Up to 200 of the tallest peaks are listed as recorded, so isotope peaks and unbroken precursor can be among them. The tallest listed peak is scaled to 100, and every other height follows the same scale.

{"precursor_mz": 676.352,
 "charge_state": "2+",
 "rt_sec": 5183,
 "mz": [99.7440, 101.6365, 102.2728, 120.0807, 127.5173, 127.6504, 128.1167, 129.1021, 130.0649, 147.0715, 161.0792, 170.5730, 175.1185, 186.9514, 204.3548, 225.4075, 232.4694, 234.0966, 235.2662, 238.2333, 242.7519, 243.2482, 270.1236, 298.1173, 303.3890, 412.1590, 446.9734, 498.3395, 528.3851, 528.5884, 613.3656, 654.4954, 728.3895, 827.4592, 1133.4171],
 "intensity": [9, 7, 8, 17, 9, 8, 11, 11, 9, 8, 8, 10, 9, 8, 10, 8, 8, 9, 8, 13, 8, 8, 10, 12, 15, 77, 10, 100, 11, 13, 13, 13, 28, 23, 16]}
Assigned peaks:
* 175.1185 = y1
* 498.3395 = y4
* 613.3656 = y5
* 728.3895 = y6
* 827.4592 = y7
* 298.1173 = b2
* 412.1590 = b3
* 270.1236 = a2
Suggested sequence: [Gln->pyro-Glu]-QWNLVDDPLLR [0.99]
Molecular formula: C62H94N16O18 | Calculated mass: 1350.6932 Da | Cleavages seen: 7 of 10 | Neutral mass: 1350.689 Da

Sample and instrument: Organism of origin: Schistosoma mansoni. Experimental condition: material: esophageal fragment of adult worm; time: adult, 45 days after mouse infection. enzyme=trypsin. Measurements were performed with Q Exactive HF as the instrument.